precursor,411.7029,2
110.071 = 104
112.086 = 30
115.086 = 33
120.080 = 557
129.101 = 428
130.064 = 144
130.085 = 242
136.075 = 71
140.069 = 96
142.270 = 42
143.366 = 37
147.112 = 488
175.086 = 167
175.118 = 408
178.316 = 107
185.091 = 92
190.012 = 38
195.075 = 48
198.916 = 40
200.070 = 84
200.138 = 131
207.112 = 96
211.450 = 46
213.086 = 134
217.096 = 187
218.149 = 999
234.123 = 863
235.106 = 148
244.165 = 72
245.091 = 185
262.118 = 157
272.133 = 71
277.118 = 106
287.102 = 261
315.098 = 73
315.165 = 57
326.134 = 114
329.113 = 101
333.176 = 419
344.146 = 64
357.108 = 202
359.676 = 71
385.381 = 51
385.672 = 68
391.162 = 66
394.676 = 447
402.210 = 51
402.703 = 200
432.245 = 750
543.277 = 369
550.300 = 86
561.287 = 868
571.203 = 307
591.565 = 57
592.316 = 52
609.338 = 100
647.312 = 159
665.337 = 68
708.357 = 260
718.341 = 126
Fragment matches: y1+ 147.112 | y2+ 218.149 | y3+ 333.176 | y4+ 432.245 | y5+ 561.287 | y6+ 708.357 | b2+ 262.118 | b3+ 391.162 | y1-H2O+ 129.101 | y1-NH3+ 130.085 | y2-H2O+ 200.138 | y3-H2O+ 315.165 | y5-H2O+ 543.277 | b2-NH3+ 245.091 | a2+ 234.123 | prec-H2O++ 402.703 | internal FE 277.118 | internal EVD-H2O 326.134 | internal EVD 344.146 | Imm-F 120.080
Rank 1: NFEVDAK, confident
Modifications: none
Theoretical neutral mass: 821.3919 Da
Mass error: -0.8 ppm
Matched intensity: 62%
Bond coverage: 6 of 6
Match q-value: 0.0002
Neutral mass: 821.391 Da
Order not shown by the fragments: none

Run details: The study's record names Yarrowia lipolytica and Rhodotorula toruloides. Experimental condition: strain: IFO0880; material: cells; method: label-free data-dependent acquisition, Orbitrap Fusion Lumos. Digested with trypsin. Fragmentation technique: HCD.